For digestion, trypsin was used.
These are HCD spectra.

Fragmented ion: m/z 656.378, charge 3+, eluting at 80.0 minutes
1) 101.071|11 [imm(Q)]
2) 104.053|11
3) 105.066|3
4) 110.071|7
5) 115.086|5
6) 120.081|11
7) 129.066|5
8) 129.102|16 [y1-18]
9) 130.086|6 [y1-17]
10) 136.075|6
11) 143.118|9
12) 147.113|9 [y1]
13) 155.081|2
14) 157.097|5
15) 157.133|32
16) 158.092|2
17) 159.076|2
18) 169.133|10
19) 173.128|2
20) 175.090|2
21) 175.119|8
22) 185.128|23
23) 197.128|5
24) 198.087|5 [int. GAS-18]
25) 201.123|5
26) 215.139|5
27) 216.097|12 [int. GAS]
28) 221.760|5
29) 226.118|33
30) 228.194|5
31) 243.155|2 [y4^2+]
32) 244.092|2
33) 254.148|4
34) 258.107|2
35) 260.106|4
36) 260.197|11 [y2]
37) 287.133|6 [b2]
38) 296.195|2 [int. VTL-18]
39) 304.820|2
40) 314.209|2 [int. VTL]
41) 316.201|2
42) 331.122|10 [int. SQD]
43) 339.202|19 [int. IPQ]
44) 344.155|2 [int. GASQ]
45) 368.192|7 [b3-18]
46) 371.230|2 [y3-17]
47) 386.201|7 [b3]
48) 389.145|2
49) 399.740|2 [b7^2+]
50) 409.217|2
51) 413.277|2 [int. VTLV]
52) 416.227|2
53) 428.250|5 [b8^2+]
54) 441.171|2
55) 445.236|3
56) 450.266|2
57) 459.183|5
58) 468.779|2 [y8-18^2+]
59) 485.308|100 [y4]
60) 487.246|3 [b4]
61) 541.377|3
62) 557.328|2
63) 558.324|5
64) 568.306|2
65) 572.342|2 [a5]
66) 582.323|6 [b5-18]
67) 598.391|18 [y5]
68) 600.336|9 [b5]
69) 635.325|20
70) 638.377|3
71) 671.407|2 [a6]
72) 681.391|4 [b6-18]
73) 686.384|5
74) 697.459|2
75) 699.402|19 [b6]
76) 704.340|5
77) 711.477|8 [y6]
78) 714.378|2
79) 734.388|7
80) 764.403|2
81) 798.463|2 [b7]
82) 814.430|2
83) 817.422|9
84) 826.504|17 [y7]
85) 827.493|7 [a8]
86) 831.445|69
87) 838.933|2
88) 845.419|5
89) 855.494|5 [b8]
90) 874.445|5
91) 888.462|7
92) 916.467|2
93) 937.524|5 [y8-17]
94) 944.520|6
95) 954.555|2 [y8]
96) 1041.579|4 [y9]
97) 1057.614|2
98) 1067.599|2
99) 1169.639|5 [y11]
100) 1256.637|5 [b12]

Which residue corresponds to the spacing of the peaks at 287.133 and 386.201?
Here the gap is 99.068, a match for valine (V) with its residue mass of 99.068.

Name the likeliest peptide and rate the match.
(carb)-DKVTLVVGASQDIIPQLK, probability 99%

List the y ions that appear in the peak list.
y1, y2, y4, y5, y6, y7, y8, y9 and y11.